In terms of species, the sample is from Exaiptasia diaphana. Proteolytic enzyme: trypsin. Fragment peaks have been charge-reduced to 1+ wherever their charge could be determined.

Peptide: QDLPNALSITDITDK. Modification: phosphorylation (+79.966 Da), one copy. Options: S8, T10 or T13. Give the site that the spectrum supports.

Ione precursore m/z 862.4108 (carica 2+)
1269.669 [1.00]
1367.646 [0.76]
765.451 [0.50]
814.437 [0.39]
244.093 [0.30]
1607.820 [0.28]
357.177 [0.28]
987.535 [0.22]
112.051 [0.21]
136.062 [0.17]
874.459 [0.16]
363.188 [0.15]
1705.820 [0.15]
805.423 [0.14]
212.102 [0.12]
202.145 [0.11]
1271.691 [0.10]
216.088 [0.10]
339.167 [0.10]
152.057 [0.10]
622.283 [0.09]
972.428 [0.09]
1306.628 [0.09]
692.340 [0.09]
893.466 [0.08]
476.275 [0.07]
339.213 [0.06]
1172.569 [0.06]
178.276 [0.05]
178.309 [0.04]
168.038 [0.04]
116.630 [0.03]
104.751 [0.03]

Compatible with y6+ at 692.340 and y7+ at 805.423: S8. Not compatible: T10. Compatible with y3+ at 363.188, y6+ at 692.340 and y7+ at 805.423: S8. Not compatible: T13. The peptide is QDLPNALS[+79.9663]ITDITDK; the site is S8.

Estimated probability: 0.98
Annotated peaks: int(PN) = 212.102 | b2+ = 244.093 | b3-H2O+ = 339.167 | b3+ = 357.177 | y3+ = 363.188 | y4+ = 476.275 | b6-NH3+ = 622.283 | y6+ = 692.340 | y7+ = 805.423 | y8-H3PO4+ = 874.459 | y8+ = 972.428 | y9-H3PO4+ = 987.535 | y12-H3PO4+ = 1269.669 | y12+ = 1367.646